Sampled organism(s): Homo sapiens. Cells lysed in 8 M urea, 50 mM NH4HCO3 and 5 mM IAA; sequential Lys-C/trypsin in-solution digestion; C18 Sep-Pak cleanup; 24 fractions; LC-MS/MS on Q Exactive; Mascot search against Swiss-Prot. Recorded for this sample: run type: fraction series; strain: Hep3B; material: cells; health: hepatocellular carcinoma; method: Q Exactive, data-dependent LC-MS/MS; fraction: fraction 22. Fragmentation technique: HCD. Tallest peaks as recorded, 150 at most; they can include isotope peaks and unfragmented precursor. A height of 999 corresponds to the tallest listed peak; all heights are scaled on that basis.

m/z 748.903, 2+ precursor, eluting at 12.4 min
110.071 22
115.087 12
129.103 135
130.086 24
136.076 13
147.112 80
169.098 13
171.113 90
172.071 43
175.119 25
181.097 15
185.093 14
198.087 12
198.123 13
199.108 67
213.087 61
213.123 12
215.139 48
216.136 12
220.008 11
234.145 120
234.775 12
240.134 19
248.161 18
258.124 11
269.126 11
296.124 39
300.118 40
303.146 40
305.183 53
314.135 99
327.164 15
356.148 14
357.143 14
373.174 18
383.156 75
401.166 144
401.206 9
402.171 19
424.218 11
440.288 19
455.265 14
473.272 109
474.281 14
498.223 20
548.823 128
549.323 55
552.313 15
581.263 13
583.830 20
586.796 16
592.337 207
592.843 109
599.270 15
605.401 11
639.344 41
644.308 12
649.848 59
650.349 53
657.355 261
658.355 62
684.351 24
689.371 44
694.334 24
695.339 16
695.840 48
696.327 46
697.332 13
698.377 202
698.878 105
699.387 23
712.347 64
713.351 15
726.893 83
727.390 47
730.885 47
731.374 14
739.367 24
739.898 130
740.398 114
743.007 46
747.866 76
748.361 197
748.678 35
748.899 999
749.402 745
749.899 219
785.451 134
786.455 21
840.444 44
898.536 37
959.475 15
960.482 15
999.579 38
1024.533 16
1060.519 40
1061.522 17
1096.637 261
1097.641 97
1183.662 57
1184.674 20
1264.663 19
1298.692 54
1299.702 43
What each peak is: y1-18 = 129.103, y1-17 = 130.086, y1 = 147.112, int. PA = 169.098, a2 = 171.113, b2-18 = 181.097, int. SP = 185.093, b2 = 199.108, int. PD = 213.087, int. TI = 215.139, y2-18 = 216.136, y2 = 234.145, int. PAA = 240.134, b3-18 = 296.124, int. PDS = 300.118, y3 = 305.183, b3 = 314.135, int. SPAA = 327.164, a4 = 373.174, b4-18 = 383.156, b4 = 401.166, b4+i = 402.171, int. PSPAA = 424.218, int. PTIK = 440.288, y5-18 = 455.265, y5 = 473.272, b5 = 498.223, y11^2 = 548.823, y11^2+i = 549.323, b6-18 = 581.263, y12-17^2 = 583.830, y12^2 = 592.337, y12^2+i = 592.843, b6 = 599.270, y7-18 = 639.344, y13^2 = 649.848, y13^2+i = 650.349, y7 = 657.355, y7+i = 658.355, a7 = 684.351, y14-18^2 = 689.371, b7-18 = 694.334, b7-18+i = 695.339, y14^2 = 698.377, y14^2+i = 698.878, b7 = 712.347, b7+i = 713.351, precursor-18^2 = 739.898, precursor-18^2+i = 740.398, precursor^2 = 748.899, precursor^2+i = 749.402, precursor^2+2i = 749.899, y8 = 785.451, y8+i = 786.455, b8 = 840.444, y9 = 898.536, y10 = 999.579, b10 = 1024.533, y11 = 1096.637, y11+i = 1097.641, y12 = 1183.662, y12+i = 1184.674, y13 = 1298.692, y13+i = 1299.702
Matches:
1. TPDSPTIKPSPAASK (almost certain)
Theoretical neutral mass: 1495.7882 Da; Cleavages seen: 12 of 14; Protein match: Thioredoxin-dependent peroxide reductase, mitochondrial (PRDX3, P30048); Protein positions: 234-248; Observed mass: 1495.791 Da